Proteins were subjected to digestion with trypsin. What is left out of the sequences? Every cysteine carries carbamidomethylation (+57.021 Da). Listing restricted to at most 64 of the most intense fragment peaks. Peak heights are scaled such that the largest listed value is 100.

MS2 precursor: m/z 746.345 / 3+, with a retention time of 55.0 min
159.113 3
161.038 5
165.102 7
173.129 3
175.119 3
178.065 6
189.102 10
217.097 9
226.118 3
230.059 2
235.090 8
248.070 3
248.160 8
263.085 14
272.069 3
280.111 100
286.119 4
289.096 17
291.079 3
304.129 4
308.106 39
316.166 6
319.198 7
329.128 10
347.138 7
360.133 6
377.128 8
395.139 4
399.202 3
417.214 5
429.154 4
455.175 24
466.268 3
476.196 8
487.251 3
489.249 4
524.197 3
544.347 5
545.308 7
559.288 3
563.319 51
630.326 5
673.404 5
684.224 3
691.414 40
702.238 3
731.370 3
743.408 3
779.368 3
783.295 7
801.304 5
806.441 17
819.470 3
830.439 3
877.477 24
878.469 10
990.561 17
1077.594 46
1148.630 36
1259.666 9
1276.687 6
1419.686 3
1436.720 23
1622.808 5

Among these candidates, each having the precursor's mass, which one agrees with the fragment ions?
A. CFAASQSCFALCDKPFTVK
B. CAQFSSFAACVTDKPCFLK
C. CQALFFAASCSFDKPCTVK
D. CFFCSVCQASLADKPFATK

D, sequence CFFCSVCQASLADKPFATK. Count of matched b and y ions: 1 for A, 1 for B, 2 for C and 17 for D.

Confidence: 99%
Annotated peaks:
ion	m/z
a2	280.111
y5	563.319
y10	1077.594
y6	691.414
b2	308.106
y11	1148.630
b3	455.175
y8	877.477
y13	1436.720
y9	990.561
internal CQ	289.096
y7	806.441
internal CSV-H2O	329.128
y12-NH3	1259.666
internal FCS-H2O	377.128
y2	248.160
b6-H2O	783.295
y5-H2O	545.308
internal CSV	347.138
y3	319.198
internal CQA	360.133
internal PFA	316.166
y12	1276.687
y15	1622.808
internal PFAT	417.214
b6	801.304
y6-H2O	673.404
internal FCS	395.139
y4	466.268
b5-H2O	684.224
y13-NH3	1419.686
b5	702.238
internal CS	248.070
internal CS-H2O	230.059